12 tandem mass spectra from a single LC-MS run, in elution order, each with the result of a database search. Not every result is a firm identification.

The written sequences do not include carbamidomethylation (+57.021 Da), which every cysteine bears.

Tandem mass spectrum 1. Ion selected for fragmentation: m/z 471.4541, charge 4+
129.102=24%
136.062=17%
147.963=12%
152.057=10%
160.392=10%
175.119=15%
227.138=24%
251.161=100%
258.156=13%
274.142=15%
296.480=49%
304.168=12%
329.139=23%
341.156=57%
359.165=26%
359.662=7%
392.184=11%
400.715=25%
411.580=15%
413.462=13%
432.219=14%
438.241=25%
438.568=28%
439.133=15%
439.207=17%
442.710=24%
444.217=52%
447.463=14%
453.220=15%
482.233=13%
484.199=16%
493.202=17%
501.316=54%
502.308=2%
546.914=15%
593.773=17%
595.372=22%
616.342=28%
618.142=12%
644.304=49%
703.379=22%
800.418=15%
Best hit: DRS(ph)PHRSS(ph)PSDTRPK
ID confidence: 0.65
Close rivals: DRS(ph)PHRS(ph)SPSDTRPK (0.20)
Same sequence; the site is what is uncertain.
Measured neutral mass: 1881.787 Da
Assignments (first sequence):
129.102  y1-H2O
227.138  y2-NH3
251.161  y4++
341.156  b3-H3PO4
400.715  y7++
439.133  b3
482.233  y12+++
493.202  b8-H3PO4++
501.316  y4
616.342  y5
703.379  y6
800.418  y7

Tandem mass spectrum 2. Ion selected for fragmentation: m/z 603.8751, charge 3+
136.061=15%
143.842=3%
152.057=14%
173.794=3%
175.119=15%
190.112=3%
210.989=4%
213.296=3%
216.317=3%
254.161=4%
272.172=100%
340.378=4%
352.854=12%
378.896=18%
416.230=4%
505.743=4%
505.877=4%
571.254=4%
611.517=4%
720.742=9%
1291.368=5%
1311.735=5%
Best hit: HS(ph)S(ph)PHQSEDEEDPR
ID confidence: 0.25
Close rivals: HSS(ph)PHQS(ph)EDEEDPR (0.20); HS(ph)SPHQS(ph)EDEEDPR (0.10)
Same sequence; the site is what is uncertain.
Measured neutral mass: 1808.603 Da
Assignments (first sequence):
175.119  y1
254.161  y2-H2O
272.172  y2
720.742  b12-H3PO4++

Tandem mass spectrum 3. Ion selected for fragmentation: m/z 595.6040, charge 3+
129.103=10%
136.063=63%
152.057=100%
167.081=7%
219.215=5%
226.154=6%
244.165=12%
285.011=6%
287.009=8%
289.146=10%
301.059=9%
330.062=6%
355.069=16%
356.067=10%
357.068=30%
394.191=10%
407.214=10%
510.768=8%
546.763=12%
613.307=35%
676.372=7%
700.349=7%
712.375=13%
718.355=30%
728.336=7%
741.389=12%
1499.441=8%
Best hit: RPGNSTVTSS(ph)PPVT(ph)PK
ID confidence: 0.85
Close rivals: RPGNSTVTS(ph)SPPVT(ph)PK (0.05)
Same sequence; the site is what is uncertain.
Chemical formula: C69H119N21O30P2 | Precursor mass error: -0.3 ppm | Measured neutral mass: 1783.790 Da
Assignments (first sequence):
129.103  y1-H2O
226.154  y2-H2O
244.165  y2
394.191  y7-H3PO4++
407.214  b8++
613.307  b6
700.349  y6-H2O
712.375  b7
718.355  y6

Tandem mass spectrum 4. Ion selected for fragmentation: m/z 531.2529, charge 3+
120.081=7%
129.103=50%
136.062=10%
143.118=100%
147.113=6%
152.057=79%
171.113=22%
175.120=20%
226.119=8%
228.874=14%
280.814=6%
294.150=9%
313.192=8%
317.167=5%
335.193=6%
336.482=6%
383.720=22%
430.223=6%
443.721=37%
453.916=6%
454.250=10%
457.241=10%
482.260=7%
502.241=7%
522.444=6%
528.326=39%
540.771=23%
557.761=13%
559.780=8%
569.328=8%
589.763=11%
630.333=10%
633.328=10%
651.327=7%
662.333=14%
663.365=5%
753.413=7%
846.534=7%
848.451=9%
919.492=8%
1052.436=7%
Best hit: AVDKPPS(ph)PSPIEM(ox)K
ID confidence: 0.55
Close rivals: AVDKPPSPS(ph)PIEM(ox)K (0.35)
Same sequence; the site is what is uncertain.
Measured neutral mass: 1590.737 Da
Assignments (first sequence):
129.103  y1-H2O
143.118  a2
147.113  y1
171.113  b2
294.150  y2
317.167  y5++
443.721  y8-H3PO4++
540.771  y10-H3PO4++
557.761  y10-CH4SO++
569.328  y5-CH4SO
589.763  y10++
633.328  y5
662.333  y12-H3PO4++
753.413  y7-CH4SO

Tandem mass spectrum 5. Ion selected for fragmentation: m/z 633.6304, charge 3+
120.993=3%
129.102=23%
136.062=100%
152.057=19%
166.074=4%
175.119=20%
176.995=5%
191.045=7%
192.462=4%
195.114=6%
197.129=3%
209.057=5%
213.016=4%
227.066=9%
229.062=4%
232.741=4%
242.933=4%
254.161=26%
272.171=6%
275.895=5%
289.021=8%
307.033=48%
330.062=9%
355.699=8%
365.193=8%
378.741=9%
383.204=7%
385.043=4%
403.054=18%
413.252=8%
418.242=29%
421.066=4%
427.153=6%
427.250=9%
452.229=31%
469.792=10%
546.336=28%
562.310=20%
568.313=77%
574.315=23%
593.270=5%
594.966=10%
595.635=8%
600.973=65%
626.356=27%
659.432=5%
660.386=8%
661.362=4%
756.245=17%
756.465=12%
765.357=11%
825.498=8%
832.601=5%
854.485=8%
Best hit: RPES(ph)PSEIS(ph)PIKGSVR
ID confidence: 0.98
Chemical formula: C74H129N23O31P2 | Precursor mass error: -0.3 ppm | Measured neutral mass: 1897.869 Da
Assignments:
175.119  y1
254.161  b2
365.193  b3-H2O
378.741  y7++
383.204  b3
413.252  y8-H3PO4++
418.242  y4
452.229  b4-H3PO4
469.792  y9-H3PO4++
546.336  y5
600.973  p-H3PO4+++
626.356  y12-H3PO4++
659.432  y6
756.465  y7
765.357  b7-H3PO4
825.498  y8-H3PO4

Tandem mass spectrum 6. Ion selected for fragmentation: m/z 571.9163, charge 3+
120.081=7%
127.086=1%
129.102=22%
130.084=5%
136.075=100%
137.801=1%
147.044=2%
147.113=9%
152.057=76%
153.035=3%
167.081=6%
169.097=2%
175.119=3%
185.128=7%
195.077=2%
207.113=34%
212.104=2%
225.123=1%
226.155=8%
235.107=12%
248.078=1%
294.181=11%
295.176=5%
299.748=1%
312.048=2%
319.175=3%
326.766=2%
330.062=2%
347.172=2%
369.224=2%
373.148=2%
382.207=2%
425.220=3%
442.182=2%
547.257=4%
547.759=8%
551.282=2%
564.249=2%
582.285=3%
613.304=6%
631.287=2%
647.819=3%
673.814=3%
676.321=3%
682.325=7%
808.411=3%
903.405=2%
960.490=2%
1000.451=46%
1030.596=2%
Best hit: YASS(ph)PKPNNSYMFK
ID confidence: 0.95
Chemical formula: C74H109N18O25PS | Precursor mass error: +0.1 ppm | Measured neutral mass: 1712.727 Da
Assignments:
120.081  imm(F)
129.102  y1-H2O
130.084  y1-NH3
136.075  imm(Y)
147.113  y1
207.113  a2
212.104  int. PN
226.155  int. PK
235.107  b2
294.181  y2
425.220  y3
613.304  y10++
647.819  y11-H3PO4++
903.405  y7
1000.451  y8

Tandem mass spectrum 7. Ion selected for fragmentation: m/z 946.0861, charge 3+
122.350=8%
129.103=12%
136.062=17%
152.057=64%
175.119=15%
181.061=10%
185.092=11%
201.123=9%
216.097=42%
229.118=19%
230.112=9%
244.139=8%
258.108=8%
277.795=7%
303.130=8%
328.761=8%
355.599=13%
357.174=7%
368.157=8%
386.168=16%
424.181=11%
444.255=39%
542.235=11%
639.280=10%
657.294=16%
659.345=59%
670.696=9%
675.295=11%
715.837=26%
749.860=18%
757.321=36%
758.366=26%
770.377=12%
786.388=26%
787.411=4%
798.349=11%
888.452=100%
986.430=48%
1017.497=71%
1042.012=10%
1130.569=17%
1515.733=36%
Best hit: SQSSEGVSSLSSSPSNSLETQSQSLS(ph)R
ID confidence: 0.70
Close rivals: SQSSEGVSSLSSSPSNSLETQSQS(ph)LSR (0.20)
Same sequence; the site is what is uncertain.
Measured neutral mass: 2835.236 Da
Assignments (first sequence):
175.119  y1
185.092  int. SP
201.123  int. SL
216.097  b2
230.112  int. TQ
244.139  y2-H3PO4
303.130  b3
386.168  int. SPSN
444.255  y4-H3PO4
542.235  y4
659.345  y6-H3PO4
675.295  b7
757.321  y6
758.366  y14-H3PO4++
787.411  y7-H3PO4
798.349  y14-H2O++
888.452  y8-H3PO4
986.430  y8
1017.497  y9-H3PO4
1130.569  y10-H3PO4
1515.733  y14-H3PO4

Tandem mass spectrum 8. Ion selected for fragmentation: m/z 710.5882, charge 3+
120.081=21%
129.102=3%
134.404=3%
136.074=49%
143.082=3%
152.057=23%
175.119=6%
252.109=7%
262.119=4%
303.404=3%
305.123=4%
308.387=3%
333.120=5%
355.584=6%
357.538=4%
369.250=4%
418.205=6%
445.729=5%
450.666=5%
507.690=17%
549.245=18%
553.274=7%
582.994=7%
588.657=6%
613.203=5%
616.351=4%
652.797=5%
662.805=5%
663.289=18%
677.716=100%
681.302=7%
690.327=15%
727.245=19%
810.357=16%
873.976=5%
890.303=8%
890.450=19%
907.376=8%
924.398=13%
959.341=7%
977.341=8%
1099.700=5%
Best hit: GGHMDDGGYSMNFNMS(ph)SSR
ID confidence: 0.35
Close rivals: GGHMDDGGYSMNFNMSSS(ph)R (0.30); GGHMDDGGYSMNFNMSS(ph)SR (0.30)
Same sequence; the site is what is uncertain.
Measured neutral mass: 2128.743 Da
Assignments (first sequence):
120.081  imm(F)
136.074  imm(Y)
175.119  y1
252.109  b3
262.119  int. NF
333.120  int. SMN
418.205  y4-H3PO4
549.245  y5-H3PO4
613.203  b6
663.289  y6-H3PO4
727.245  b8
810.357  y7-H3PO4
890.303  b9
924.398  y8-H3PO4
977.341  b10

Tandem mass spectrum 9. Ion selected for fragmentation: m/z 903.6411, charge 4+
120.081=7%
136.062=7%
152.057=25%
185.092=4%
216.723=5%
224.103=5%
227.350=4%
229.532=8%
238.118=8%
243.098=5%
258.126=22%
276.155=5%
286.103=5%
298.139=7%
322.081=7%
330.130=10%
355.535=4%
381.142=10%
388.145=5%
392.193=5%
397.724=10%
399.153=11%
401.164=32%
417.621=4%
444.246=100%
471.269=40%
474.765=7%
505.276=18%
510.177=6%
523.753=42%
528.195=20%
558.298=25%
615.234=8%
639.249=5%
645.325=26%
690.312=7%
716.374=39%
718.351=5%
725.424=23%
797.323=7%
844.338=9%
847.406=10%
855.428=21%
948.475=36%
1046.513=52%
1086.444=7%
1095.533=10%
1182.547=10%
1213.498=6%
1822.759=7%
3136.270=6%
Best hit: DFCVHGGAGGGAGSSGGSSSQTPSTDPFPGS(ph)PAIPAEK
ID confidence: 0.60
Measured neutral mass: 3610.535 Da
Assignments:
120.081  imm(F)
276.155  y2
298.139  int. PAE
322.081  int. PGS(ph)
330.130  b5++
397.724  y8-H3PO4++
401.164  int. PSTD
444.246  y4
474.765  y10-H3PO4++
523.753  y10++
725.424  y7
844.338  b8
1086.444  b12

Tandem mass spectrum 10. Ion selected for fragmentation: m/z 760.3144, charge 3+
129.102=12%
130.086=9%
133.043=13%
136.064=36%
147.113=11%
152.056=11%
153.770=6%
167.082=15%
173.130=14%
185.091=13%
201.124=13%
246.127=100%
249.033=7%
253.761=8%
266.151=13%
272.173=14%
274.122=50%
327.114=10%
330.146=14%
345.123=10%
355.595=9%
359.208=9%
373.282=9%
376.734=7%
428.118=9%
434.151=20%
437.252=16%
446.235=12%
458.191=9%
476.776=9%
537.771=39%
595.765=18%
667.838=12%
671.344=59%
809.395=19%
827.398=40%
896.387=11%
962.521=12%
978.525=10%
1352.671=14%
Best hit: CICPSLPYS(ph)PVSS(ph)PQSSPR
ID confidence: 0.75
Close rivals: CICPSLPYS(ph)PVS(ph)SPQSSPR (0.10)
Same sequence; the site is what is uncertain.
Measured neutral mass: 2277.921 Da
Assignments (first sequence):
133.043  a1
167.082  int. PS-H2O
173.130  int. SL-CO
185.091  int. PS
201.124  int. SL
246.127  a2
272.173  y2
274.122  b2
327.114  int. CPS-H2O
345.123  int. CPS
359.208  y3
428.118  int. PYS(ph)
434.151  b3
446.235  y4
595.765  y11-H3PO4++
671.344  y6
827.398  y8-H3PO4

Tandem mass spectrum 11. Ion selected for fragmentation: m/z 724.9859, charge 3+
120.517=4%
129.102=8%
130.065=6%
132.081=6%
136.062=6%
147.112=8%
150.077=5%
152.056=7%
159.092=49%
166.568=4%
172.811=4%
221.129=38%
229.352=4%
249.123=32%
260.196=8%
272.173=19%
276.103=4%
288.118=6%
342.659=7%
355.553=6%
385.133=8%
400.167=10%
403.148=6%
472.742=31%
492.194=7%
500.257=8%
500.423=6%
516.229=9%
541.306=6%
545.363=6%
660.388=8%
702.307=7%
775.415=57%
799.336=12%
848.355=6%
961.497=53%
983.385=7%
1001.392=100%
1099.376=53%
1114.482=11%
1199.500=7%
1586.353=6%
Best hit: RGTGQS(ph)DDSDIWDDTALIK
ID confidence: 0.95
Chemical formula: C87H138N25O38P | Precursor mass error: -0.6 ppm | Measured neutral mass: 2171.936 Da
Assignments:
129.102  y1-H2O
147.112  y1
159.092  imm(W)
260.196  y2
288.118  int. DTA
342.659  b7-H3PO4++
400.167  b8-H3PO4++
403.148  int. DDTA
472.742  y8-NH3++
500.257  b5
545.363  y5
660.388  y6
775.415  y7
799.336  b8-H3PO4
961.497  y8
1001.392  b10-H3PO4
1099.376  b10
1114.482  b11-H3PO4

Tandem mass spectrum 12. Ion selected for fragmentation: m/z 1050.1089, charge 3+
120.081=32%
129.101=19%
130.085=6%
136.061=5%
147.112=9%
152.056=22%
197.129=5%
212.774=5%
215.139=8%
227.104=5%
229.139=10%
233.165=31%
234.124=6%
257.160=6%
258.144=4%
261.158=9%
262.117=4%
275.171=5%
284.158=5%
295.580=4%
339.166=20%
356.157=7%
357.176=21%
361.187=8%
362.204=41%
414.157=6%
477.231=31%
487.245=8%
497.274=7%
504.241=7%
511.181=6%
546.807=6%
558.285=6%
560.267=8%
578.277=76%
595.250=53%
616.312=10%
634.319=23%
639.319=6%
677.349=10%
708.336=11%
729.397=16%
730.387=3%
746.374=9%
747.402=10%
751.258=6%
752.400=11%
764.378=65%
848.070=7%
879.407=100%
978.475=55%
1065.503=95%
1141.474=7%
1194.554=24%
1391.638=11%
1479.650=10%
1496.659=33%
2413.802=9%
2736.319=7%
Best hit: LFSGTQISTIAES(ph)EDS(ph)QESVDSVTDSQK
ID confidence: 0.30
Close rivals: LFSGTQIST(ph)IAESEDS(ph)QESVDSVTDSQK (0.25); LFSGTQIS(ph)TIAESEDS(ph)QESVDSVTDSQK (0.20); LFSGTQIST(ph)IAES(ph)EDSQESVDSVTDSQK (0.10)
Same sequence; the site is what is uncertain.
Measured neutral mass: 3147.305 Da
Assignments (first sequence):
120.081  imm(F)
129.101  y1-H2O
130.085  y1-NH3
147.112  y1
197.129  int. TI-H2O
215.139  int. TI
233.165  a2
257.160  y2-H2O
258.144  y2-NH3
261.158  b2
275.171  y2
362.204  y3
477.231  y4
560.267  y5-H2O
578.277  y5
616.312  b6-H2O
634.319  b6
677.349  y6
729.397  b7-H2O
746.374  y7-H2O
747.402  b7
764.378  y7
879.407  y8
978.475  y9
1065.503  y10
1194.554  y11
1391.638  y13-H3PO4

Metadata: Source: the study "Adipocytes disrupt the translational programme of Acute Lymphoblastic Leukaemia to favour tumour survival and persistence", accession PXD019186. Source organism: Homo sapiens. Recorded for this sample: strain: Nalm-6; material: leukaemia cells isolated from co-culture; health: acute lymphoblastic leukaemia; medium: RPMI 1640 with 10% FBS; extract: phosphopeptides (TiO2 enrichment). The peptides come from proteins digested with trypsin. MS used: Q Exactive.